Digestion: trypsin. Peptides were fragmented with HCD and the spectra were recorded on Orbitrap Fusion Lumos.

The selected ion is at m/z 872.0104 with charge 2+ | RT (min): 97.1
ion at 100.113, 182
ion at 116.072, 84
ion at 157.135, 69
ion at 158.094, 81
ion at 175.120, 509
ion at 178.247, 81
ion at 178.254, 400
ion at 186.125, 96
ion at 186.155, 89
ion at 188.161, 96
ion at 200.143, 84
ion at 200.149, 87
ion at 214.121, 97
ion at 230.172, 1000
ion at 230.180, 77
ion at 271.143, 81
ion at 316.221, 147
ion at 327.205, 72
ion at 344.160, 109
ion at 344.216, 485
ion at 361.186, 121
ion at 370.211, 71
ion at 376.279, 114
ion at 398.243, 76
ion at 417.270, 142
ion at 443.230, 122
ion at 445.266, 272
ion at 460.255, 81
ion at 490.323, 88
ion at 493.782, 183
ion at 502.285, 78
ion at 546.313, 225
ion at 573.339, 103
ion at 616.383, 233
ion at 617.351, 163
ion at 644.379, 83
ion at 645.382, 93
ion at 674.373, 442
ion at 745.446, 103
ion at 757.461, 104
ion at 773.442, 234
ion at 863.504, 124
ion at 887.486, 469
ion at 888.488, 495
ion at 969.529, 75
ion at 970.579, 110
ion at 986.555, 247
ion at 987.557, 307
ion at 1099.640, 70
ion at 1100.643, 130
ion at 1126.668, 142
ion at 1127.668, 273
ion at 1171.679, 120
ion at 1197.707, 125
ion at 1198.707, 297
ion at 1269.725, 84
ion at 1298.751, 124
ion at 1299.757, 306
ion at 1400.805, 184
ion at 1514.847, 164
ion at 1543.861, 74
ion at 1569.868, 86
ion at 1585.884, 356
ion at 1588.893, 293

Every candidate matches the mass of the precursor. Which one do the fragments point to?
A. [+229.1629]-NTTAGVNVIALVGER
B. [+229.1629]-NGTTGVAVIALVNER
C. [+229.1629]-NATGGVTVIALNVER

Choose A, [+229.1629]-NTTAGVNVIALVGER.

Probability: 0.99
Assigned peaks:
m/z 230.172: tag ion
m/z 175.120: y1
m/z 888.488: b7 13C
m/z 344.216: b1
m/z 887.486: b7
m/z 674.373: b5
m/z 987.557: b8 13C
m/z 445.266: b2
m/z 986.555: b8
m/z 773.442: b6
m/z 546.313: b3
m/z 617.351: b4
m/z 316.221: a1
m/z 417.270: a2
m/z 1126.668: y11
m/z 1197.707: y12
m/z 863.504: precursor-NH3++
m/z 1298.751: y13
m/z 443.230: y4-NH3
m/z 361.186: y3
m/z 970.579: y9
m/z 344.160: y3-NH3
m/z 757.461: y7
m/z 573.339: y5
m/z 745.446: a6
m/z 214.121: internal-VN
m/z 186.125: internal-VN-CO
m/z 644.379: y6
m/z 460.255: y4
m/z 271.143: internal-GVN
m/z 158.094: y1-NH3
m/z 398.243: internal-NVIA
m/z 969.529: b8-NH3
m/z 327.205: internal-NVI
m/z 370.211: internal-GVNV
m/z 1099.640: b9